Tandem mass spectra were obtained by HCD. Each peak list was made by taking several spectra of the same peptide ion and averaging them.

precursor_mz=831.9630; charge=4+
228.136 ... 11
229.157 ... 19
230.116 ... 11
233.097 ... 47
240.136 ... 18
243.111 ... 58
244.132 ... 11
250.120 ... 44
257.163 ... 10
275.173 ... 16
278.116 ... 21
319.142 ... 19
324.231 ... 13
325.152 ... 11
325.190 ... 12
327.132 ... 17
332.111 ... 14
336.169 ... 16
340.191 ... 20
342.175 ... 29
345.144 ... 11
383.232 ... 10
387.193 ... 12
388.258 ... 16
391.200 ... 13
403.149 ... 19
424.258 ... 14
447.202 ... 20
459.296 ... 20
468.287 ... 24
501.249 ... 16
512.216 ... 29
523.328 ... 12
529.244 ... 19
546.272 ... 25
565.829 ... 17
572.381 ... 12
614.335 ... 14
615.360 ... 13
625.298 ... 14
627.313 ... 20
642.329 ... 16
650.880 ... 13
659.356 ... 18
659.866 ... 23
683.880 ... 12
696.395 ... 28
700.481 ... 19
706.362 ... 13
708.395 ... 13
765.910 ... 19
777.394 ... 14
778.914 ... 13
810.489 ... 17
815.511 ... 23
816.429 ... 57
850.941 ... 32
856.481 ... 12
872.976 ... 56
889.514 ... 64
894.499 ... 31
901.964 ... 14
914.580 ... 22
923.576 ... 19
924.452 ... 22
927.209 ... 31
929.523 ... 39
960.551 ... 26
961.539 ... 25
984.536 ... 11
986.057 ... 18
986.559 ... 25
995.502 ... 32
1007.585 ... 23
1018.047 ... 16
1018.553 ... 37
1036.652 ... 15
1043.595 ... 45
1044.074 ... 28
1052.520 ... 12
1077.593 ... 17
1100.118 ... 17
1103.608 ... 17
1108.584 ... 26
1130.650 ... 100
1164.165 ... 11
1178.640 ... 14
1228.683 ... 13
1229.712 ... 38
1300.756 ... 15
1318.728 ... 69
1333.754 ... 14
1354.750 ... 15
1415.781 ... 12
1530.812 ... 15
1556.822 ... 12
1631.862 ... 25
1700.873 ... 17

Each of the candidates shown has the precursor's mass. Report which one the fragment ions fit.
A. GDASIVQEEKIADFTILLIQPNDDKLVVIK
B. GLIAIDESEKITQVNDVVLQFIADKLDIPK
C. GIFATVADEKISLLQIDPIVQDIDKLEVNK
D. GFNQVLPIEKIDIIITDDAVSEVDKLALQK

It is D, GFNQVLPIEKIDIIITDDAVSEVDKLALQK. Matched b and y fragment ions: 2 for A, 0 for B, 2 for C and 33 for D.

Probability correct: 0.99
Peak annotations:
* 275.173 = y2
* 388.258 = y3
* 459.296 = y4
* 572.381 = y5
* 700.481 = y6
* 815.511 = y7
* 914.580 = y8
* 1130.650 = y10
* 565.829 = y10^2+
* 1229.712 = y11
* 615.360 = y11^2+
* 1300.756 = y12
* 650.880 = y12^2+
* 1415.781 = y13
* 708.395 = y13^2+
* 1530.812 = y14
* 765.910 = y14^2+
* 1631.862 = y15
* 816.429 = y15^2+
* 872.976 = y16^2+
* 929.523 = y17^2+
* 986.057 = y18^2+
* 1100.118 = y20^2+
* 1164.165 = y21^2+
* 1228.683 = y22^2+
* 1333.754 = y24^2+
* 889.514 = y24^3+
* 927.209 = y25^3+
* 319.142 = b3
* 447.202 = b4
* 546.272 = b5
* 659.356 = b6
* 1354.750 = b12
* 257.163 = y2-18
* 529.244 = b5-17
* 642.329 = b6-17
* 228.136 = int(QV)
* 243.111 = int(NQ)
* 244.132 = int(DK)
* 324.231 = int(LPI)
* 332.111 = int(TDD)
* 340.191 = int(PIE)
* 342.175 = int(NQV)
* 387.193 = int(AVSE)
* 403.149 = int(TDDA)
* 468.287 = int(PIEK)
* 696.395 = int(PIEKID)
* 986.559 = y18^2+ isotope